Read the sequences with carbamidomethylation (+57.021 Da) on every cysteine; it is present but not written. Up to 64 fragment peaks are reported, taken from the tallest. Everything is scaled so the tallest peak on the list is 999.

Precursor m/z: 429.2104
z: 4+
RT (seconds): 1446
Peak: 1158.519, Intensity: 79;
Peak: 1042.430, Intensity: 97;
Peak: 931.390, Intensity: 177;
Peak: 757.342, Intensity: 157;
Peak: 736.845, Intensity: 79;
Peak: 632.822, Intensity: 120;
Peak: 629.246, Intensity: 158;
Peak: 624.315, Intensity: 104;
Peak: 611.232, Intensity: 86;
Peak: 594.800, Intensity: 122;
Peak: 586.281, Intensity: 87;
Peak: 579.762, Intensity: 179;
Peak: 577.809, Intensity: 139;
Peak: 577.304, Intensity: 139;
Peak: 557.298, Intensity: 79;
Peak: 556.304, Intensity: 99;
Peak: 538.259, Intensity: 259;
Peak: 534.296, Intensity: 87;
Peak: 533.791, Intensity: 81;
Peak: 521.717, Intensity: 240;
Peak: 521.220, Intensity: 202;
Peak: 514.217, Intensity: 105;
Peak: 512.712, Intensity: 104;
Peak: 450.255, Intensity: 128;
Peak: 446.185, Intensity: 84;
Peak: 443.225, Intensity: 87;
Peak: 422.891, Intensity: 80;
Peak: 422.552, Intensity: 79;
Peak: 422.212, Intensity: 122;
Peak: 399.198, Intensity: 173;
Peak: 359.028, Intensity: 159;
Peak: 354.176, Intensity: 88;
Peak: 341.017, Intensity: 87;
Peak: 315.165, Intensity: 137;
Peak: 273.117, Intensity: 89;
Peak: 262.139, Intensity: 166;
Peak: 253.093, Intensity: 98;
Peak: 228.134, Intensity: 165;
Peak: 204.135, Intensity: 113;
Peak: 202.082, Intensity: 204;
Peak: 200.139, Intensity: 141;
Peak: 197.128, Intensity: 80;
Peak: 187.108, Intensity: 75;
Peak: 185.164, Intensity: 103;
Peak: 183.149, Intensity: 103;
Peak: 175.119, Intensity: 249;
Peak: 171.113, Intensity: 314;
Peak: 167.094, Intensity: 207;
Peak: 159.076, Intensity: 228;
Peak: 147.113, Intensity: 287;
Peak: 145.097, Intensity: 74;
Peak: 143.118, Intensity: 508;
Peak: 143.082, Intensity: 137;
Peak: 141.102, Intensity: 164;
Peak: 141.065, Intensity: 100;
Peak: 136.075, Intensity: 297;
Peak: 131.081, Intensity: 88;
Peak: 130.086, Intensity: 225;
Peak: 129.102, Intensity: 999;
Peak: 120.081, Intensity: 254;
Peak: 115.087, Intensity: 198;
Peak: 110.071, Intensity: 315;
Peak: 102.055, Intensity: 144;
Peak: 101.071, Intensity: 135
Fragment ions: 147.113 -> y1 +K, 262.139 -> y2 +D, 399.198 -> y3 +H, 629.246 -> y5 +DD, 931.390 -> y7 +MK(carb), 1158.519 -> y9 +VQ, 579.762 -> y9 2+, 736.845 -> y12 2+ +SNI, 171.113 -> b2 +VA, 443.225 -> b5 +ASN, 556.304 -> b6 +I, 129.102 -> y1-H2O, 130.086 -> y1-NH3, 1042.430 -> y8-NH3, 521.220 -> y8-H2O 2+, 521.717 -> y8-NH3 2+, 143.118 -> a2, 273.117 -> internal ASN, 315.165 -> internal SNI, 101.071 -> immonium Q, 110.071 -> immonium H
Peptide matches:
  VAASNIVQMK(carb)DDHDK, 70%

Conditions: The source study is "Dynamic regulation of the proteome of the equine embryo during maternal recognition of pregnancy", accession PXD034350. The sample was prepared from Equus caballus. The sample: material: embryo (conceptus). Digestion of the proteins employed trypsin. MS2 spectra: HCD, acquired on Q Exactive HF.